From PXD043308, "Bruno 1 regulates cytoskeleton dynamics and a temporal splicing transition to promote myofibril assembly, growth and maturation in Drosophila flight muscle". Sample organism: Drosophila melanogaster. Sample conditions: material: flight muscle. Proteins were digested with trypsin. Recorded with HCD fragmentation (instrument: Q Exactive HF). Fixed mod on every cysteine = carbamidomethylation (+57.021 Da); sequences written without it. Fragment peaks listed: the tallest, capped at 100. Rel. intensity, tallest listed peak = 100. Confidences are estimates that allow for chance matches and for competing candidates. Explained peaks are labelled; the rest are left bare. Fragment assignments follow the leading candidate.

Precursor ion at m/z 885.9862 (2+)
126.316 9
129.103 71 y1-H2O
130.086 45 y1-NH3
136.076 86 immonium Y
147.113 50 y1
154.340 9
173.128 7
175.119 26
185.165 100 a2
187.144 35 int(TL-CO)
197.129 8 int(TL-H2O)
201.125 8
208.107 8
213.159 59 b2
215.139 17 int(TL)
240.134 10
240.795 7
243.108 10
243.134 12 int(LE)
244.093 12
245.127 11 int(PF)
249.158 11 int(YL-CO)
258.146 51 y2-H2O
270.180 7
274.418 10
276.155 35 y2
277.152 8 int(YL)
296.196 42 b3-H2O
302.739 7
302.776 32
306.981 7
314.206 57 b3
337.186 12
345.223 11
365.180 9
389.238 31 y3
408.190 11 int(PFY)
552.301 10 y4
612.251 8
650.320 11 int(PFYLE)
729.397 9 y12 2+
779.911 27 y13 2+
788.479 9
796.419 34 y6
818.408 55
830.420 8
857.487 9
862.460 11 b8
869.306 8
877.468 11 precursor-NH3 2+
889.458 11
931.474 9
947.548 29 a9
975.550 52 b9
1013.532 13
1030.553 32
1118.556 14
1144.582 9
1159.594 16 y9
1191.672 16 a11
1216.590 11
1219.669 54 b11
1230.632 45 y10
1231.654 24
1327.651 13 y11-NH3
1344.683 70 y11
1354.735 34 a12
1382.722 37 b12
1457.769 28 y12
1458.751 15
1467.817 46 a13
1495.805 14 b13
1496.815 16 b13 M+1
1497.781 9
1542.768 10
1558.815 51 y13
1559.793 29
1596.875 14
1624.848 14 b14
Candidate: LVTLNAEVIPFYLEK plus a sodium ion in place of a proton (+21.982 Da), site not determined
Confidence: probable